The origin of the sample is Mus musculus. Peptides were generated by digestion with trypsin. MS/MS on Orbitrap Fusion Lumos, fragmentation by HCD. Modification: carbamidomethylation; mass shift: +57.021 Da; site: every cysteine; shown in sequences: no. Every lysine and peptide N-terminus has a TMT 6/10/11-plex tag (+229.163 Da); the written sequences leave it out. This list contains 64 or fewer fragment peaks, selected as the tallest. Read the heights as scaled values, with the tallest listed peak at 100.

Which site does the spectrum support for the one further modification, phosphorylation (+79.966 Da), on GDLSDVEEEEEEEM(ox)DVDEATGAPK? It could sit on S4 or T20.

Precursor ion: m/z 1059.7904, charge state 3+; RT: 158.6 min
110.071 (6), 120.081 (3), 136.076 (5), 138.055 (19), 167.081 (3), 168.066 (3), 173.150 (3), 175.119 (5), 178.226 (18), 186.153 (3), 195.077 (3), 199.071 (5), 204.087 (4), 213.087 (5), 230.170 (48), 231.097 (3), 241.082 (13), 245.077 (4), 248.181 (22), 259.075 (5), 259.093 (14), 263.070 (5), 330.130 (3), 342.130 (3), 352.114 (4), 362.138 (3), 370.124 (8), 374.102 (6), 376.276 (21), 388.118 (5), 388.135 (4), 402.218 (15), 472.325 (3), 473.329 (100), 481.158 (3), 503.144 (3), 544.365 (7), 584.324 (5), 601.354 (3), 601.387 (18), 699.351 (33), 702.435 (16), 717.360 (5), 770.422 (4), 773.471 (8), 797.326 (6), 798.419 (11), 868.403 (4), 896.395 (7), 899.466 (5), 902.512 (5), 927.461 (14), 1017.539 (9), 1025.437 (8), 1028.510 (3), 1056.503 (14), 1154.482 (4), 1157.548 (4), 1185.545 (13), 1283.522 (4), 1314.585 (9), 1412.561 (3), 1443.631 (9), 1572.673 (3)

Modification site S4, peptide GDLS(ph)DVEEEEEEEM(ox)DVDEATGAPK. The signal assigned to y5+ at 702.435, y8+ at 1017.539 and b7+ at 1025.437 is compatible with S4 and not with T20.

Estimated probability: 0.99
What each peak is: 230.17 [whole tag], 231.10 [int(EE-CO)], 241.08 [int(EE-H2O)], 245.08 [int(DE)], 259.09 [int(EE)], 263.07 [int(M(ox)D)], 330.13 [int(DVD)], 362.14 [int(M(ox)DV)], 370.12 [int(EEE-H2O)], 376.28 [y1+], 388.14 [int(EEE)], 402.22 [b2+], 473.33 [y2+], 544.37 [y3+], 584.32 [b4-H3PO4+], 601.39 [y4+], 699.35 [b5-H3PO4+], 702.44 [y5+], 773.47 [y6+], 797.33 [b5+], 798.42 [b6-H3PO4+], 868.40 [a6+], 896.40 [b6+], 902.51 [y7+], 927.46 [b7-H3PO4+], 1017.54 [y8+], 1025.44 [b7+], 1056.50 [b8-H3PO4+], 1154.48 [b8+], 1185.55 [b9-H3PO4+], 1283.52 [b9+], 1314.59 [b10-H3PO4+], 1412.56 [b10+], 1443.63 [b11-H3PO4+], 1572.67 [b12-H3PO4+]